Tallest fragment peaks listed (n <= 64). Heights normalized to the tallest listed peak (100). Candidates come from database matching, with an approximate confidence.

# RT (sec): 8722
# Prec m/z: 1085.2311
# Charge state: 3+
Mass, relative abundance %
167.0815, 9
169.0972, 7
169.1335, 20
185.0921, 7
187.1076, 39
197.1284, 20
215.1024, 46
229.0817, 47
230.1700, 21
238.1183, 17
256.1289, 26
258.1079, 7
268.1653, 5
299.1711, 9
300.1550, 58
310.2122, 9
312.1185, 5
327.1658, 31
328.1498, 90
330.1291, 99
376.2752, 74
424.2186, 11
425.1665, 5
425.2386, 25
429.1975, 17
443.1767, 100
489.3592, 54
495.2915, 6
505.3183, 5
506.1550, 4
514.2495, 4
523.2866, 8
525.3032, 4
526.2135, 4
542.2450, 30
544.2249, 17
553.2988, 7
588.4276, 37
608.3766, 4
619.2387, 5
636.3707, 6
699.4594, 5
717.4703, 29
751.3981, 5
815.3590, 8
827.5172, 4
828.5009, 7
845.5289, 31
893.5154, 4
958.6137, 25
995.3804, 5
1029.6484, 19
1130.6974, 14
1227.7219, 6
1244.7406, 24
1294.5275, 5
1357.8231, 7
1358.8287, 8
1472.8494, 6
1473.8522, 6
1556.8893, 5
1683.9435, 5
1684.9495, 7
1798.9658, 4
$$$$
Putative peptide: (ac)-ADVDVDVPSAAPVLDGAM(ox)DINTALQEVLK(tmt), very strong
PTMs: acetylation on the N-terminus, oxidation on M18 and a TMT 6/10/11-plex tag on K29
Calculated mass: 3252.6638 Da
Precursor mass error: +2.3 ppm
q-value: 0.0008
Fragment assignments:
443.1767  b4
330.1291  int DVD
328.1498  b3
376.2752  y1
300.1550  a3
489.3592  y2
229.0817  b2
215.1024  int DV
187.1076  int DV-CO
588.4276  y3
845.5289  y5
327.1658  int PSAA
542.2450  b5
717.4703  y4
256.1289  int PSA
958.6137  y6
425.2386  int PVLD
1244.7406  y9
230.1700  tag ion
169.1335  int VP-CO
197.1284  int VP
1029.6484  y7
238.1183  int PSA-H2O
429.1975  int DVDV
1130.6974  y8
424.2186  int PSAAP
310.2122  int PVL
167.0815  int PS-H2O
523.2866  int PSAAPV
1358.8287  y10 13C
1357.8231  y10
258.1079  int QE
828.5009  y5-NH3
553.2988  int PVLDGA
169.0972  int AP
1684.9495  y14-CH4SO 13C
185.0921  int PS
1473.8522  y11 13C
1472.8494  y11
1227.7219  y9-NH3
1683.9435  y14-CH4SO
268.1653  int APV
699.4594  y4-H2O
425.1665  b4-H2O
827.5172  y5-H2O
514.2495  a5
1798.9658  y15-CH4SO

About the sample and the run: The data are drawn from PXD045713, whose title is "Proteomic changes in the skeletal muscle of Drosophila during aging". The origin of the sample is Drosophila melanogaster. The sample: run type: fraction series; strain: w1118; material: thorax (skeletal muscle), male; mixed conditions: age 1 week and 8 weeks; fraction: 14. Digestion of the proteins employed trypsin. Recorded with HCD fragmentation (instrument: Orbitrap Fusion).